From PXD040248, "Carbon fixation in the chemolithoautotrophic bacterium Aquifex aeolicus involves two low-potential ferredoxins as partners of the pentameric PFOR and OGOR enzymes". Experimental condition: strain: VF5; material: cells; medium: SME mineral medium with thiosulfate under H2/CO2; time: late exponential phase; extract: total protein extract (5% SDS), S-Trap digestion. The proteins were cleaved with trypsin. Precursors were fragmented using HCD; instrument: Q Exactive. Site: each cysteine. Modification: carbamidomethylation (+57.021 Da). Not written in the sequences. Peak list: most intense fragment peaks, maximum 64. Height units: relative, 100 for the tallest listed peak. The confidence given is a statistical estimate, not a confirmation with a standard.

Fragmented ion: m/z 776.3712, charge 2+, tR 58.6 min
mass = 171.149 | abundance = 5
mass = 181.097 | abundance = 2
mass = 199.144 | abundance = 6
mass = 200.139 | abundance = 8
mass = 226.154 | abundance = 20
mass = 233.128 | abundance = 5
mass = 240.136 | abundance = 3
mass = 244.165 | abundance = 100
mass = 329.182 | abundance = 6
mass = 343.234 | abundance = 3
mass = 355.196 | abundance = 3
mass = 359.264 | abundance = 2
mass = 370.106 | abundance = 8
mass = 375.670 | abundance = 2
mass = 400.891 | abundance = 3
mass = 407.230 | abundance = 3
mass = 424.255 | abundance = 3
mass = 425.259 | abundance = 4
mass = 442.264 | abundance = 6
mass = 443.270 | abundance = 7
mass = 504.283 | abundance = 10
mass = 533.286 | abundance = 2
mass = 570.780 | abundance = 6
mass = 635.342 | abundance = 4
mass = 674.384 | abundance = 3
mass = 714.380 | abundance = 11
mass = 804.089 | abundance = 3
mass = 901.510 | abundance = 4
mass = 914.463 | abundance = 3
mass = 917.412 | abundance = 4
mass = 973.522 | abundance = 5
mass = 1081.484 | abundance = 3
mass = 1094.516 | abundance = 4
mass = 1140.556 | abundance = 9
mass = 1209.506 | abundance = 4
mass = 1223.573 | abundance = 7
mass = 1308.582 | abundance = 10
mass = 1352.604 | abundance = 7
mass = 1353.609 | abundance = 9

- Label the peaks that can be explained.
  - y2 +PK, 244.165
- y3 +V, 343.234
- y5 +YE, 635.342
- y9, 1094.516
- y10 +E, 1223.573
- y11 +E, 1352.604
- b2 +AK, 200.139
- b3 +E, 329.182
- b8, 917.412
- b10 +YE, 1209.506
- b11 +V, 1308.582
- y2-H2O, 226.154
- y11 isotope, 1353.609

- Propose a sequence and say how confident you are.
  AKEEGCEIYEVPK 0.99

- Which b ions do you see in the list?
  b2, b3, b8, b10 and b11.